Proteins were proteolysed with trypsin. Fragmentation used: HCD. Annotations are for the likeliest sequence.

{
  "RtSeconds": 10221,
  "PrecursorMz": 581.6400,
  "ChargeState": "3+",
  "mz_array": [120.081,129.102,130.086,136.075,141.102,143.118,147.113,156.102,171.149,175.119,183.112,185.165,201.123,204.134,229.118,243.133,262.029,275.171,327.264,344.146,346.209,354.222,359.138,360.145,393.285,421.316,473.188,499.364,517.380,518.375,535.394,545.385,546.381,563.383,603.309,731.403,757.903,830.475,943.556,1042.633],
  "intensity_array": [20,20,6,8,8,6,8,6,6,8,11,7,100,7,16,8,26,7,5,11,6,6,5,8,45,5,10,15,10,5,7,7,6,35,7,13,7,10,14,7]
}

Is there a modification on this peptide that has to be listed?
No, nothing to report.

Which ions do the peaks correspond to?
y1 147.113
y2 204.134
y3 275.171
y4 346.209
y6 603.309
y7 731.403
y8 830.475
y9 943.556
y10 1042.633
y14 2+ 757.903
b2 229.118
b3 344.146
y1-H2O 129.102
y1-NH3 130.086
a2 201.123
int(LE) 243.133
int(DDLE) 473.188

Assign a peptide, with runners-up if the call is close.
DLDDLEVLVKQEAAGK (confidence 90%)